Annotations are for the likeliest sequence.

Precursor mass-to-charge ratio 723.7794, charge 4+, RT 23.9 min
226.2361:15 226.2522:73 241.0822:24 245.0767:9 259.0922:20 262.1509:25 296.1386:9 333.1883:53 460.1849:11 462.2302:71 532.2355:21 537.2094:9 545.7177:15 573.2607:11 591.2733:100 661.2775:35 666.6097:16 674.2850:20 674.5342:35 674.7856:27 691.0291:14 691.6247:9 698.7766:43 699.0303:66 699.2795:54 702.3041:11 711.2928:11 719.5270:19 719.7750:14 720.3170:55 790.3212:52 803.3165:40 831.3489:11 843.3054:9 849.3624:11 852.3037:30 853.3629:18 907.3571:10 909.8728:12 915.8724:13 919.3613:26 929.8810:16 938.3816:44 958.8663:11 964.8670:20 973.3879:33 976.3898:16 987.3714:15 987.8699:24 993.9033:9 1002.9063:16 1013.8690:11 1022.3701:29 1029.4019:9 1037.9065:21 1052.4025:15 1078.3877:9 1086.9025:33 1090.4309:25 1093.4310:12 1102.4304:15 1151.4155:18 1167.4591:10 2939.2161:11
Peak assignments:
- int(EE-H2O), 241.08
- int(DE), 245.08
- int(EE), 259.09
- y2, 262.15
- y5++, 296.14
- y3, 333.19
- b9++, 460.18
- y4, 462.23
- b6, 532.24
- b11-NH3++, 537.21
- b11++, 545.72
- y5-H2O, 573.26
- y5, 591.27
- b7, 661.28
- parent-H3PO4++++, 699.28
- y6-H2O, 702.30
- y12++, 711.29
- parent-NH3++++, 719.53
- parent-NH3++++ isotope, 719.78
- y6, 720.32
- b8, 790.32
- y14-H3PO4++, 803.32
- y7-H2O, 831.35
- y14-H2O++, 843.31
- y7, 849.36
- y14++, 852.30
- y16-H3PO4++, 909.87
- b18-H3PO4++, 915.87
- b9, 919.36
- y17-H3PO4++, 938.38
- y16++, 958.87
- b18++, 964.87
- b19-H3PO4++, 973.39
- b10, 976.39
- y17++, 987.37
- y17++ isotope, 987.87
- y18-H3PO4++, 1002.91
- b19-NH3++, 1013.87
- b19++, 1022.37
- b20-H3PO4++, 1037.91
- b20-NH3++, 1078.39
- b20++, 1086.90
- b11, 1090.43
- y9, 1093.43
- b21-H3PO4++, 1102.43
- b21++, 1151.42
Best candidate: KSSGGDEEEGNVS[Phospho]DRGDEDEEEEASR (confidence 99%)
PTMs: phosphorylation on S13 | Precursor error: +1.2 ppm | Share of listed intensity explained: 73% | Bond coverage: 16 of 25 | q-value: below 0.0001

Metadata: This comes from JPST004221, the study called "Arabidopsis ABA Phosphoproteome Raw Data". Sampled organism(s): Arabidopsis thaliana. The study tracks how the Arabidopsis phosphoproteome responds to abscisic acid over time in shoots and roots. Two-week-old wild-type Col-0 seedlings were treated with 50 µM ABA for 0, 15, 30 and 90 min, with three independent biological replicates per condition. Experimental condition: strain: Col-0; genotype: wild type; material: shoot; treatment: abscisic acid (ABA); dose: 50 µM; time: 90 min; extract: phosphopeptide enrichment (HAMMOC). The digesting enzyme was trypsin. The spectra come from Q Exactive, and fragmentation was by HCD.